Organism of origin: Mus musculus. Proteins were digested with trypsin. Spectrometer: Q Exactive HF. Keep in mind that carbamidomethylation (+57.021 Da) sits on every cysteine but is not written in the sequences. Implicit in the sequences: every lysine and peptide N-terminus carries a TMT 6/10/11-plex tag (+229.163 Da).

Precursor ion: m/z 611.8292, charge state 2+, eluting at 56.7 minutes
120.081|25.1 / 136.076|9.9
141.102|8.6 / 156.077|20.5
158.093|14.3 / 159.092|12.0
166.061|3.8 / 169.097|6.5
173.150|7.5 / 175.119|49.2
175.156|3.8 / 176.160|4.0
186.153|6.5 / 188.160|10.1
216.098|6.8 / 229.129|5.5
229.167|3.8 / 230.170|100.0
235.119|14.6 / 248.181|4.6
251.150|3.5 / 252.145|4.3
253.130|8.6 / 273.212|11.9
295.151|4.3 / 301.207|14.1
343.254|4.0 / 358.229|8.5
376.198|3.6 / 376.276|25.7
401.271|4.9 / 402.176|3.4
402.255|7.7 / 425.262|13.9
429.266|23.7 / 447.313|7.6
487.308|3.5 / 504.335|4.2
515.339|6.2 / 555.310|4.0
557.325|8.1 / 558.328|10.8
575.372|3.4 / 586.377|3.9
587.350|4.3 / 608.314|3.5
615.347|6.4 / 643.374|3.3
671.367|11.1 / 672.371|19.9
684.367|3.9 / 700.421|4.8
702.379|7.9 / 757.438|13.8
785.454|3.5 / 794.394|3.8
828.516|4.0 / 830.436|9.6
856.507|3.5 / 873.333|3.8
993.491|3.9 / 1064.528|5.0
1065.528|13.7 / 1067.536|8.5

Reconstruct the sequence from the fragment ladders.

The precursor sits at m/z 611.8292 with charge 2+, so the neutral mass is 1221.644 Da.

y ladder (C-terminus first), start = water + proton (19.018):
y1 175.119: +156.101 = R
y 608.314: +433.195 = a gap, left open
y 794.394: +186.080 = W
Delta (MH+ - last y): 428.26 = maybe A + Q, after taking off the terminal +229.16; order not shown

From a start of one proton (1.007), the b ions read from the N-terminal end:
b1 301.207: +300.200 = A with the terminal +229.16
b2 429.266: +128.059 = Q
b3 615.347: +186.081 = W
b4 702.379: +87.032 = S
b5 830.436: +128.057 = Q
From the last b ion to the whole peptide (MH+, less water): 374.20 = a gap, left open

The complement of y 175.119 lies 218.10 from b 830.436: maybe A + F; order not shown

That gives AQWSQ[gap 218.10]R; these steps do not settle the rest.

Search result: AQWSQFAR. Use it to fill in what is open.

218.10 = FA (calculated 218.106)
The peptide's calculated mass is 1221.646 Da.

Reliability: 99%
Peak identities:
ion	m/z
y1	175.119
y5	608.314
y6	794.394
b1	301.207
b2	429.266
b3	615.347
b4	702.379
b5	830.436
y1-NH3	158.093
y2-NH3	229.129
y3-NH3	376.198
b4-H2O	684.367
a1	273.212
a2	401.271
a3	587.350
internal QWS	402.176
imm F	120.081
imm W	159.092
cleaved tag	230.170